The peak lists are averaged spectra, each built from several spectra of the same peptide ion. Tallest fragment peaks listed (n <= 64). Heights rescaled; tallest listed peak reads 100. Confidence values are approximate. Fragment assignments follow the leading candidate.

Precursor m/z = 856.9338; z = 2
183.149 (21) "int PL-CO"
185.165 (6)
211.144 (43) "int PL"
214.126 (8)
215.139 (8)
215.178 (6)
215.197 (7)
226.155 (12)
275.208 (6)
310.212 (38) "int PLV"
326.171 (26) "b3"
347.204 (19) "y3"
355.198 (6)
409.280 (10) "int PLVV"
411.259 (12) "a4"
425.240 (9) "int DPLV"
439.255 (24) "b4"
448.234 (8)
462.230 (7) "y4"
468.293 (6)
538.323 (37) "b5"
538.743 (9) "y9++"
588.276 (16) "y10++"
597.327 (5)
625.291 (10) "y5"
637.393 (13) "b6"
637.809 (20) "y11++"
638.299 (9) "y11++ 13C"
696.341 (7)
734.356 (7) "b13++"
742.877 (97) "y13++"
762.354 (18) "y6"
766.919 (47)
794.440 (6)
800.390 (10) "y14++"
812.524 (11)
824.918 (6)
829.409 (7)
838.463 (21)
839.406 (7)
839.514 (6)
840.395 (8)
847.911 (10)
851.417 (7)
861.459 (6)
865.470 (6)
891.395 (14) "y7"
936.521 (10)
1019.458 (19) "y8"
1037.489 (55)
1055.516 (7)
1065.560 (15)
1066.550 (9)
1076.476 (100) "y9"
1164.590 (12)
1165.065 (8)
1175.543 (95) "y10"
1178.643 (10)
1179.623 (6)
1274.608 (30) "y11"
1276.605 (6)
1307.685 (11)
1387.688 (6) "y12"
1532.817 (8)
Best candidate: LDPLVVGQEHYDTAR
ID confidence: 0.99
Competing matches: none in contention
Mods: none | Formula: C75H117N21O25 | Calculated mass: 1711.8529 Da | Source protein: ATP synthase subunit beta (atpD, P0ABB4) | Species: Escherichia coli | Order not shown by the fragments: A14-R15

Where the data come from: Organism: Escherichia coli. Precursors were fragmented using HCD.